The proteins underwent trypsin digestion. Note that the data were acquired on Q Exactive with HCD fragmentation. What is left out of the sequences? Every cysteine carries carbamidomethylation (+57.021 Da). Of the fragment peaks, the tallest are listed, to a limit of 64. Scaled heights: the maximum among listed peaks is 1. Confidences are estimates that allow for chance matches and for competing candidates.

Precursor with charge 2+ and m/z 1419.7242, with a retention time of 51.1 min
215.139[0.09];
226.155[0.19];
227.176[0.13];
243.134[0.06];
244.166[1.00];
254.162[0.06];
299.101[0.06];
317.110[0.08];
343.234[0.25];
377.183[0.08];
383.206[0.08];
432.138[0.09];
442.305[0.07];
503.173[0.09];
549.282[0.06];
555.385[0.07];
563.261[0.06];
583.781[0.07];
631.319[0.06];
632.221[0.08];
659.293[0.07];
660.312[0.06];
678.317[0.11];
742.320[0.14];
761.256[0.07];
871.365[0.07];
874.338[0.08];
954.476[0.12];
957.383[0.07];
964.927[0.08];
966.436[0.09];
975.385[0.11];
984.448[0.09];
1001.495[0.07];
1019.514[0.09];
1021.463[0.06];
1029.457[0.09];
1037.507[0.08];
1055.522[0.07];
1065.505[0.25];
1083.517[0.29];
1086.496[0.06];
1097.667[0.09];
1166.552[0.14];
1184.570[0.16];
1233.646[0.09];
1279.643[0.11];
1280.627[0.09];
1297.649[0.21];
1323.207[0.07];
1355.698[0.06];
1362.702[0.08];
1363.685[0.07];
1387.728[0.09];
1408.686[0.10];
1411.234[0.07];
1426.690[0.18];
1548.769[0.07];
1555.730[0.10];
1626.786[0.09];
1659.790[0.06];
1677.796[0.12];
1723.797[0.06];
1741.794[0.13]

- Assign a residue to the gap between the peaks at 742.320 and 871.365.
  Between the peaks lies a gap of 129.045, matching glutamate (E), for which the residue mass is 129.043.

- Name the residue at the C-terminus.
  It is lysine (K).

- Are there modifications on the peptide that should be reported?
  Yes, record oxidation on M5.

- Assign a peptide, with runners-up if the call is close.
  EPRPM(+15.99)DELVTLEEADGGSDILLVVPK, very high

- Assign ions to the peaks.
  y2 244.166
b9 1083.517
y3 343.234
b9-H2O 1065.505
b11 1297.649
y2-H2O 226.155
b12 1426.690
b10 1184.570
b6 742.320
b10-H2O 1166.552
b15 1741.794
int(IL) 227.176
b15-CH4SO 1677.796
b11-H2O 1279.643
b13 1555.730
b12-H2O 1408.686
b19++ 1029.457
b14 1626.786
b11-CH4SO 1233.646
precursor-CH4SO++ 1387.728
b11-NH3 1280.627
b8 984.448
b9-CH4SO 1019.514
int(TL) 215.139
b8-H2O 966.436
y11 1097.667
int(DGGS) 317.110
b12-CH4SO 1362.702
b3 383.206
y4 442.305
a9 1055.522
y5 555.385
b7 871.365
b15-H2O 1723.797
int(PR) 254.162
int(EL) 243.134

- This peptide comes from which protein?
  Calcium-binding and coiled-coil domain-containing protein 1 (CALCOCO1, Q9P1Z2), residues 120 to 145.

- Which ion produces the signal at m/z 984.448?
  The peak at m/z 984.448 is the ion b8, which here means the first 8 residues (EPRPMDEL), charge 1+.

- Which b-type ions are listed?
  b3, b6, b7, b8, b9, b10, b11, b12, b13, b14, b15 and b19.